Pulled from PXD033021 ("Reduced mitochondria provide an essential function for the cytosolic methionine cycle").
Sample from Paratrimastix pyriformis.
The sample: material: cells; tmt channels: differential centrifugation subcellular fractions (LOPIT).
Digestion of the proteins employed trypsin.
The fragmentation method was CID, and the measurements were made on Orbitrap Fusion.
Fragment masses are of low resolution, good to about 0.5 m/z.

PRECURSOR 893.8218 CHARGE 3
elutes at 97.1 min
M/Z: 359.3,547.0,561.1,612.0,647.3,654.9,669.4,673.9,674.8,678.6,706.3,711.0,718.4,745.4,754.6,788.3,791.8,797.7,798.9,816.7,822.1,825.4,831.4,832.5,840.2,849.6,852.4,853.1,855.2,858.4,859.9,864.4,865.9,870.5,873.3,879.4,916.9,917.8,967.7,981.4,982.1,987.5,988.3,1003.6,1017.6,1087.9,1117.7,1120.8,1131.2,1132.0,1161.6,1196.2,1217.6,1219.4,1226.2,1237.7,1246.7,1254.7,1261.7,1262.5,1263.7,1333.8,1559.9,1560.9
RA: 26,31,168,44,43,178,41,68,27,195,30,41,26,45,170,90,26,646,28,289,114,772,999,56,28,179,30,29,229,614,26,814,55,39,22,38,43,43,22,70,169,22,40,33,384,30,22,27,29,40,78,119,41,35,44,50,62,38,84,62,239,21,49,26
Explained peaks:
| m/z | ion |
|---|---|
| 647.3 | y6+ |
| 718.4 | y7+ +A |
| 1333.8 | y10+ +K[TMT6plex]EE |
| 1559.9 | y12+ +PE |
| 987.5 | y14++ +GK[TMT6plex] |
| 359.3 | b1+ +[TMT6plex]-Q[Deamidated] |
| 706.3 | b4+ +FTV |
| 1120.8 | b6+ +GK[TMT6plex] |
| 561.1 | b6++ |
| 1217.6 | b7+ +P |
| 673.9 | b8++ +E |
| 852.4 | b9++ +K[TMT6plex] |
| 654.9 | b11+++ +EE |
| 1017.6 | b12++ +A |
| 678.6 | b12+++ |
| 1131.2 | b14++ +PM |
| 754.6 | b14+++ |
| 797.7 | b15+++ +E |
| 831.4 | b16+++ +T |
| 864.4 | b17+++ +V |
| 745.4 | b5-H2O+ |
| 1560.9 | y12+ M+1 |
Proposed peptides: {"[TMT6plex]-Q[Deamidated]FTVGK[TMT6plex]PEK[TMT6plex]EEAPMETVA": "highly likely, 85%"}
Modified residues: a TMT 6/10/11-plex tag on the N-terminus, deamidation on Q1, a TMT 6/10/11-plex tag on K6 and a TMT 6/10/11-plex tag on K9 | Precursor mass error: -0.4 ppm | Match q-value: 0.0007 | Protein's organism: Paratrimastix pyriformis | Observed mass: 2678.444 Da | Order not shown by the fragments: F2-V4, G5-K6, P13-M14